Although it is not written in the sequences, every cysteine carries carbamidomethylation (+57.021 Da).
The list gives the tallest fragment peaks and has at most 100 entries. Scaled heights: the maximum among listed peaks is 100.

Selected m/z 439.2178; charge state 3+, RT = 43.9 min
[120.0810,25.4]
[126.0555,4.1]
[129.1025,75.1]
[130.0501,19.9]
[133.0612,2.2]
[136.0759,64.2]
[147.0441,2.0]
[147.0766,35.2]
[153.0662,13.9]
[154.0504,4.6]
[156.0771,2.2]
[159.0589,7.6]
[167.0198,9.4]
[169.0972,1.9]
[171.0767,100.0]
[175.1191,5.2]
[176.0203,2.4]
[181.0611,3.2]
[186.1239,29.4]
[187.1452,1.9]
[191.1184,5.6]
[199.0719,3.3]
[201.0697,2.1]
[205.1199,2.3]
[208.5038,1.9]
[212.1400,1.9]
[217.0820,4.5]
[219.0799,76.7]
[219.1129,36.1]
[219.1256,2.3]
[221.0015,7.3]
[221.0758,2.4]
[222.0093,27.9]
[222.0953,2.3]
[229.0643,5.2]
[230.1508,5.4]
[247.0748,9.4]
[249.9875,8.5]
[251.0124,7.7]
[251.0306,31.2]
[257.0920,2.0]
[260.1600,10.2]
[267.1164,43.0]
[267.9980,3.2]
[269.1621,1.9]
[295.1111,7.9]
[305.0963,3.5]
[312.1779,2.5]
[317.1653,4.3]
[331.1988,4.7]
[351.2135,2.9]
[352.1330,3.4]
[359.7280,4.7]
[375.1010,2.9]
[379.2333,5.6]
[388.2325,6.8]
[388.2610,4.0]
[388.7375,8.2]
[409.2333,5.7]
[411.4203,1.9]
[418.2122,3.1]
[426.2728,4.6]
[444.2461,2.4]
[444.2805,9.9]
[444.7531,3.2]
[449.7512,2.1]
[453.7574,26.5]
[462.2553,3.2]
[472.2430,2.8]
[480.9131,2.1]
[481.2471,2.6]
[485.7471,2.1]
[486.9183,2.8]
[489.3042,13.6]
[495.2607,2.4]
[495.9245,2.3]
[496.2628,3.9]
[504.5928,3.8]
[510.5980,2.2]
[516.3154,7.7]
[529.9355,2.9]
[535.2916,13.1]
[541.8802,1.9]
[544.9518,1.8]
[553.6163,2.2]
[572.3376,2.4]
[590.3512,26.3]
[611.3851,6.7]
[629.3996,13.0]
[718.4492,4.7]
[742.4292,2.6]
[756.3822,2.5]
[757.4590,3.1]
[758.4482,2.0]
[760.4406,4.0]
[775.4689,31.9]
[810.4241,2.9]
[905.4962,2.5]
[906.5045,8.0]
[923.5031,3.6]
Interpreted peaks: y(1)-NH3 (130.0501), Y immonium (136.0759), y(1) (147.0766), a(2) (219.0799), b(2)-H2O (229.0643), b(2) (247.0748), y(2) (260.1600), int(MGK) (317.1653), int(KTT) (331.1988), y(6)-NH3++ (351.2135), int(YMG) (352.1330), y(6)++ (359.7280), y(7)-H2O++ (379.2333), y(7)++ (388.2325), y(3) (388.2610), int(MGKT) (418.2122), int(TTKL) (444.2805), y(8)-H2O++ (444.7531), y(8)++ (453.7574), y(4) (489.3042), y(9)++ (535.2916), y(5)-H2O (572.3376), y(5) (590.3512), y(6) (718.4492), y(7)-H2O (757.4590), y(7)-NH3 (758.4482), y(7) (775.4689), y(8) (906.5045)
Plausible peptides:
  DMYMGKTTKLQ 99%
PTMs: none | Elemental formula: C56H94N14O18S2 | Calculated mass: 1314.6312 Da | Error: +0.3 ppm | Intensity explained: 40% | Bond coverage: 9 of 10 | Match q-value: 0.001 | Protein's organism: Trichoplusia ni | Neutral mass: 1314.632 Da | Stretches of unproven order: D1-M2

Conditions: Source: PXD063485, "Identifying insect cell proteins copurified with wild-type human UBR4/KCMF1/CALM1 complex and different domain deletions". Source organism: Trichoplusia ni. Conditions of this sample: strain: High Five cells; material: purified recombinant human UBR4/KCMF1/CALM1 complex with copurified insect proteins; extract: HisTrap affinity and size-exclusion purification. Proteins were proteolysed with Asp-N. Data were collected with HCD fragmentation on Orbitrap Exploris 480.